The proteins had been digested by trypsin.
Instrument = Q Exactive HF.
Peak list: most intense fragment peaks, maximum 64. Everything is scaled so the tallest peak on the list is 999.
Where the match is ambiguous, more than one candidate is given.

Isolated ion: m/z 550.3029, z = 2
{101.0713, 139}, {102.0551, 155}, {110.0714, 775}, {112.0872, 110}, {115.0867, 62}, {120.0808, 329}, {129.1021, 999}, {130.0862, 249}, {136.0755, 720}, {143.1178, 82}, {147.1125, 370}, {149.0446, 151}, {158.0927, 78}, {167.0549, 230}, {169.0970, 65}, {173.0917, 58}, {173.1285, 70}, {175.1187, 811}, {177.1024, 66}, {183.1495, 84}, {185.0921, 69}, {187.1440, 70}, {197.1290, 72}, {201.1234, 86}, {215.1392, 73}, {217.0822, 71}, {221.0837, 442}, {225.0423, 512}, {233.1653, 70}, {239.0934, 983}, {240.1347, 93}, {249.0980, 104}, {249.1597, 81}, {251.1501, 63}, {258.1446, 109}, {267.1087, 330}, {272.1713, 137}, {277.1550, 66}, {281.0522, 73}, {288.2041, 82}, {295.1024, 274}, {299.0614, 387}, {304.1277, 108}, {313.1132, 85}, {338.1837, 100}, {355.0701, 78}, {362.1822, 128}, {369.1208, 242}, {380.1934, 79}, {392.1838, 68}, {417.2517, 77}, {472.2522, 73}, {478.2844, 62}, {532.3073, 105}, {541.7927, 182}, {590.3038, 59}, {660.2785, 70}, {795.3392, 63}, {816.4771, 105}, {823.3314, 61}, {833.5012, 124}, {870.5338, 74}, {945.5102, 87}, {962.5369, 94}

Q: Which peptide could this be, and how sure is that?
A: HELIEFRR (very high, 99%)

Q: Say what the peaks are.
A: 102.0551: E immonium; 110.0714: H immonium; 112.0872: R-NH3 immonium; 120.0808: F immonium; 158.0927: y1-NH3; 175.1187: y1; 249.0980: b2-H2O; 267.1087: b2; 362.1822: b3-H2O; 380.1934: b3; 417.2517: y6^2; 478.2844: y3; 541.7927: precursor-NH3^2; 590.3038: y4-NH3; 816.4771: y6-NH3; 833.5012: y6; 945.5102: y7-NH3; 962.5369: y7

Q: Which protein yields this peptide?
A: Clathrin heavy chain 1 (Cltc, Q68FD5), residues 1502 to 1509; it is shared, with other genes numbering 1.

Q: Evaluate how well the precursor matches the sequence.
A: We calculate m/z 550.3040, so the error is -2.0 ppm.

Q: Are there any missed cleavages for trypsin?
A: The number of missed sites is 1: after R7.